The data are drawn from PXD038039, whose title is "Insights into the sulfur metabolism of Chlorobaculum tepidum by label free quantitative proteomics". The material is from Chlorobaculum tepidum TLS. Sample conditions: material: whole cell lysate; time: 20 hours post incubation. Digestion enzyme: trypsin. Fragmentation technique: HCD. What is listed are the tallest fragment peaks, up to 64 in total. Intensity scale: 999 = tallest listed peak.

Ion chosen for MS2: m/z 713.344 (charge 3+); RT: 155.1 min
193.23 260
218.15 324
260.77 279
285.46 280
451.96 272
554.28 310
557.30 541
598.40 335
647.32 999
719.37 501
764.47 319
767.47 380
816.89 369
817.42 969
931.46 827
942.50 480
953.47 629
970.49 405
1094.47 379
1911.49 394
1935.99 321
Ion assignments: 218.15 (y2), 647.32 (y5), 817.42 (y7), 931.46 (y8), 1094.47 (b9)
ID: SWKEFSAEELNGLWNEAK, fairly high, 90%
PTMs: none
Monoisotopic mass: 2137.0116 Da
Cleavages seen: 5 of 17
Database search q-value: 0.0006
Protein match: Nucleoside triphosphate pyrophosphohydrolase (mazG, Q8KAR9)
Position in protein: 252-269
Neutral mass: 2137.010 Da